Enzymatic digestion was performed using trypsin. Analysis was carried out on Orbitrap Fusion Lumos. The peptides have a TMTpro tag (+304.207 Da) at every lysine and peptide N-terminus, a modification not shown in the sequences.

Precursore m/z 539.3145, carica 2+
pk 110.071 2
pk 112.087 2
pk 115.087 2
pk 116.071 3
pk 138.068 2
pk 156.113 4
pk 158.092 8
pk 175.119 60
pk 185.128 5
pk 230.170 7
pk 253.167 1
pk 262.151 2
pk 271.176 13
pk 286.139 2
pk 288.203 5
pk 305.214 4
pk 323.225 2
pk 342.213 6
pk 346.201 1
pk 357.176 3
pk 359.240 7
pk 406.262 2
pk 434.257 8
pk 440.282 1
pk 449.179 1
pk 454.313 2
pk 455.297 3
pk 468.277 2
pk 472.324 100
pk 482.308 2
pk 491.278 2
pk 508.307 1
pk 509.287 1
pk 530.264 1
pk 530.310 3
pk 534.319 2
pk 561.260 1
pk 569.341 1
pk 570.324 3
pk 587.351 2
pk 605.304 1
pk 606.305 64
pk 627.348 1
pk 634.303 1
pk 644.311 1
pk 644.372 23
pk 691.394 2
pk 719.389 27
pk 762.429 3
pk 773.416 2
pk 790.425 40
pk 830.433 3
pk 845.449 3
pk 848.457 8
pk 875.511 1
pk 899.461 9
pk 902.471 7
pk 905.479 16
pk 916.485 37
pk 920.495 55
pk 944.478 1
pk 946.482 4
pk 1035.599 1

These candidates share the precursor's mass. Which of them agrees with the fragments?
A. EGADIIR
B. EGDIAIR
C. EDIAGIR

EGDIAIR, labeled B.

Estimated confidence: 0.99
Interpreted peaks: [(175.119, "y1"), (288.203, "y2"), (359.240, "y3"), (472.324, "y4"), (587.351, "y5"), (644.372, "y6"), (434.257, "b1"), (491.278, "b2"), (606.305, "b3"), (719.389, "b4"), (790.425, "b5"), (158.092, "y1-NH3"), (271.176, "y2-NH3"), (342.213, "y3-NH3"), (454.313, "y4-H2O"), (455.297, "y4-NH3"), (569.341, "y5-H2O"), (570.324, "y5-NH3"), (627.348, "y6-NH3"), (406.262, "a1"), (691.394, "a4"), (762.429, "a5"), (530.310, "prec-H2O++"), (185.128, "int. IA"), (286.139, "int. GDI"), (357.176, "int. GDIA"), (112.087, "immonium R-NH3"), (305.214, "whole tag")]